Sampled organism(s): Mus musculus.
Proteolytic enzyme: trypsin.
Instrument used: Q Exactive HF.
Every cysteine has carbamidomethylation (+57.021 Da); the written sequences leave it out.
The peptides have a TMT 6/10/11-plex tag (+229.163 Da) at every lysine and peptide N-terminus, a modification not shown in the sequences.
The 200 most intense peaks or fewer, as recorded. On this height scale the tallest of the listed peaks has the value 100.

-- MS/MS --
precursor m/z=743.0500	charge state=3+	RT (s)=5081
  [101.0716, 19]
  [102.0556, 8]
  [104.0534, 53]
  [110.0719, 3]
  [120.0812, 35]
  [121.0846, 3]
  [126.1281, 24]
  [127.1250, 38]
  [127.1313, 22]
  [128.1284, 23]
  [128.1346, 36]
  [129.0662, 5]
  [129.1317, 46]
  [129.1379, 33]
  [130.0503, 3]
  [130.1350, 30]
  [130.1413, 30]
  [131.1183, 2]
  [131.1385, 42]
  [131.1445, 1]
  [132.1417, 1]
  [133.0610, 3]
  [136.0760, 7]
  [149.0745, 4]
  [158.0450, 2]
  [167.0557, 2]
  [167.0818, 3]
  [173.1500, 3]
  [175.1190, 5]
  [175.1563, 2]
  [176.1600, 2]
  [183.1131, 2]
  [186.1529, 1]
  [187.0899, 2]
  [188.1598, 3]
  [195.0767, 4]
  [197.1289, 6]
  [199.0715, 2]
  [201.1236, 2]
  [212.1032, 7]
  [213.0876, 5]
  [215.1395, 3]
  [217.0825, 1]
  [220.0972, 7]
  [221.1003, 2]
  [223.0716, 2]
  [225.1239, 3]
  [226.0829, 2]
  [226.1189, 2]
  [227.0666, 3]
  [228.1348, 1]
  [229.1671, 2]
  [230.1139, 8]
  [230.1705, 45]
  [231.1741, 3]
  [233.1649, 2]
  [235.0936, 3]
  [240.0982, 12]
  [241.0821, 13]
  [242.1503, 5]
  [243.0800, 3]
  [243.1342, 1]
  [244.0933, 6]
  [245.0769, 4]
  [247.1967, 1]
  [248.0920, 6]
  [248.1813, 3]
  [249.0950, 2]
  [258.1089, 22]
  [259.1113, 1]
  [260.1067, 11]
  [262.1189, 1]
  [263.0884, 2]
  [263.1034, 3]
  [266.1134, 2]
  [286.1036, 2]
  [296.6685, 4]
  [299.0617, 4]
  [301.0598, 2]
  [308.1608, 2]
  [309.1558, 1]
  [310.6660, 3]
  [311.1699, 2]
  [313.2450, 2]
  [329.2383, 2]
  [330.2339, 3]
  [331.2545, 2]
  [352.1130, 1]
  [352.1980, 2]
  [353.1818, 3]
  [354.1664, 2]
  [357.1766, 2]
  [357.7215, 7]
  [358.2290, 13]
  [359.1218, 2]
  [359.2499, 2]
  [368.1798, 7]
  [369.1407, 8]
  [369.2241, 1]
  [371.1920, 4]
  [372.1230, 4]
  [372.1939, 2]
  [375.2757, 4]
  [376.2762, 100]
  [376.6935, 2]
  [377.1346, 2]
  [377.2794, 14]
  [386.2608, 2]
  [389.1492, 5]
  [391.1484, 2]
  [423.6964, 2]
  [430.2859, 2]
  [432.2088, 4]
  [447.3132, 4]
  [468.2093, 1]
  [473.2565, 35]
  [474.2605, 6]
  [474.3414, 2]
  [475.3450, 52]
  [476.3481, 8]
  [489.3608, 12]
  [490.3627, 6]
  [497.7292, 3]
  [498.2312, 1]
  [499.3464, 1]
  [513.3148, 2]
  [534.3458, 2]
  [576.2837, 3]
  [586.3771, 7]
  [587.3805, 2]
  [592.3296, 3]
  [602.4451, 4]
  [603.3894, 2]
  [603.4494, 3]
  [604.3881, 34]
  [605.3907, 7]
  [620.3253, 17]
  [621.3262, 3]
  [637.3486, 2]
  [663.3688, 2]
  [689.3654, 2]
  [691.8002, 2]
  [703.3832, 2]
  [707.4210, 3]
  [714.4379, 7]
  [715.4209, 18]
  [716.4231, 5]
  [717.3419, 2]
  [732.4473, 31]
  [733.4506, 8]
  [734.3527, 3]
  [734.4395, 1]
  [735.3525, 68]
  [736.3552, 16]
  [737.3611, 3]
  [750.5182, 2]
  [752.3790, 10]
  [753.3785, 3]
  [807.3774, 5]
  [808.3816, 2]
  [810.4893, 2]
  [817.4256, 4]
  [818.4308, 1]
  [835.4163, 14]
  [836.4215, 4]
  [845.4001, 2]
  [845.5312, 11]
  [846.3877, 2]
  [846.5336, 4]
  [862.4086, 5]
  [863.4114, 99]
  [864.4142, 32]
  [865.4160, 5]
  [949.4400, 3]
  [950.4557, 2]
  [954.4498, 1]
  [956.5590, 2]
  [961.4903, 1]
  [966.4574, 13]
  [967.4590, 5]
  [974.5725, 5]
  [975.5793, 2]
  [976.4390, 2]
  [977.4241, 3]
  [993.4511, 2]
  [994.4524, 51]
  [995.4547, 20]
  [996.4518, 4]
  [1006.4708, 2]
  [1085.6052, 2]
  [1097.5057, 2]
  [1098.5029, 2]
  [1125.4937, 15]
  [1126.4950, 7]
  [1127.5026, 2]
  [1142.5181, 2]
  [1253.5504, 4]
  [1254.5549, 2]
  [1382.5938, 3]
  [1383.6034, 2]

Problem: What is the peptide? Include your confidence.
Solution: QDFDQMMQEIQEVK
Match confidence: fairly confident

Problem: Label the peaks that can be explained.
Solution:
  376.2762 y1
  475.3450 y2
  604.3881 y3
  732.4473 y4
  845.5312 y5
  974.5725 y6
  358.2290 b1
  473.2565 b2
  620.3253 b3
  735.3525 b4
  863.4114 b5
  994.4524 b6
  1125.4937 b7
  1253.5504 b8
  1382.5938 b9
  359.2499 y1-17
  586.3771 y3-18
  714.4379 y4-18
  715.4209 y4-17
  357.7215 y4-18^2+
  956.5590 y6-18
  1085.6052 y7-17
  717.3419 b4-18
  845.4001 b5-18
  846.3877 b5-17
  976.4390 b6-18
  977.4241 b6-17
  330.2339 a1
  592.3296 a3
  835.4163 a5
  966.4574 a6
  215.1395 internal-EI-28
  225.1239 internal-EI-18
  230.1139 internal-QE-28
  235.0936 internal-MM-28
  240.0982 internal-QE-18
  242.1503 internal-IQ
  243.1342 internal-EI
  244.0933 internal-DQ
  258.1089 internal-QE
  260.1067 internal-QM
  263.0884 internal-MM
  263.1034 internal-DF
  353.1818 internal-QEI-18
  357.1766 internal-QEV
  371.1920 internal-QEI
  389.1492 internal-MQE
  391.1484 internal-QMM
  101.0716 imm Q
  102.0556 imm E
  104.0534 imm M
  120.0812 imm F
  230.1705 tag ion
  126.1281 reporter ion
  127.1250 reporter ion
  127.1313 reporter ion
  128.1284 reporter ion
  128.1346 reporter ion
  129.1317 reporter ion
  129.1379 reporter ion
  130.1350 reporter ion
  130.1413 reporter ion
  131.1385 reporter ion
  131.1445 reporter ion
  121.0846 imm F M+1
  132.1417 reporter ion M+1
  231.1741 tag ion M+1
  259.1113 internal-QE M+1
  372.1939 internal-QEI M+1
  377.2794 y1 M+1
  474.2605 b2 M+1
  476.3481 y2 M+1
  587.3805 y3-18 M+1
  605.3907 y3 M+1
  621.3262 b3 M+1
  716.4231 y4-17 M+1
  733.4506 y4 M+1
  736.3552 b4 M+1
  737.3611 b4 M+2
  836.4215 a5 M+1
  846.5336 y5 M+1
  864.4142 b5 M+1
  865.4160 b5 M+2
  967.4590 a6 M+1
  975.5793 y6 M+1
  995.4547 b6 M+1
  996.4518 b6 M+2
  1126.4950 b7 M+1
  1127.5026 b7 M+2
  1254.5549 b8 M+1
  1383.6034 b9 M+1